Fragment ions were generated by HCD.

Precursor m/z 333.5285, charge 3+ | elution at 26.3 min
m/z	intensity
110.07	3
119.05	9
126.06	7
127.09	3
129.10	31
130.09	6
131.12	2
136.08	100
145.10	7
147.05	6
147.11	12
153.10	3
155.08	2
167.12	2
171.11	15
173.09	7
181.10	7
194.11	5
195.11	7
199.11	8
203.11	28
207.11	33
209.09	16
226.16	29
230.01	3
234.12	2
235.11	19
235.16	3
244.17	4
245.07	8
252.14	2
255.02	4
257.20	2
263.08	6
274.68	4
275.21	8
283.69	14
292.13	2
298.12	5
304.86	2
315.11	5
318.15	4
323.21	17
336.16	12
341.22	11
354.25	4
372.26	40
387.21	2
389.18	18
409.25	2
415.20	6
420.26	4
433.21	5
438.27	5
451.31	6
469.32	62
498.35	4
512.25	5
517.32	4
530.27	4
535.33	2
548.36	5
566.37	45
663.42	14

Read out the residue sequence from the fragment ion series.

At charge 3+, a precursor m/z of 333.5285 gives a neutral mass of 997.564 Da.

Reading the y ions from the C-terminus, with water plus a proton (19.018) as the start:
y1 147.11: +128.09 = K
y2 275.21: +128.10 = K
y3 372.26: +97.05 = P
y4 469.32: +97.06 = P
y5 566.37: +97.05 = P
y6 663.42: +97.05 = P
The last y ion falls 335.15 short of MH+, which corresponds to a stretch of undetermined residues

Start at 1.007 (a proton) and follow the b series from the N-terminus:
b2 235.11: +234.10 = a gap that fits A + Y, or F + S, or H + P (order open)
b3 336.16: +101.05 = T
b4 433.21: +97.05 = P
b5 530.27: +97.06 = P

That gives <234.10>TPPPPKK; these steps do not settle the rest.

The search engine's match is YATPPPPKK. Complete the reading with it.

YA accounts for the 234.10 gap (calc. 234.100).
Calculated mass 997.560 Da; observed 997.564 Da.

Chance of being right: 0.99
Fragment assignments: 147.11 y1, 275.21 y2, 372.26 y3, 469.32 y4, 235.16 y4(2+), 566.37 y5, 283.69 y5(2+), 663.42 y6, 235.11 b2, 336.16 b3, 433.21 b4, 530.27 b5, 129.10 y1-H2O, 130.09 y1-NH3, 257.20 y2-H2O, 354.25 y3-H2O, 451.31 y4-H2O, 409.25 y8-H2O(2+), 318.15 b3-H2O, 415.20 b4-H2O, 512.25 b5-H2O, 207.11 a2, 145.10 int AT-CO, 155.08 int AT-H2O, 167.12 int PP-CO, 171.11 int TP-CO, 173.09 int AT, 181.10 int TP-H2O, 195.11 int PP, 199.11 int TP, 226.16 int PK, 323.21 int PPK, 420.26 int PPPK, 517.32 int PPPPK, 136.08 Y immonium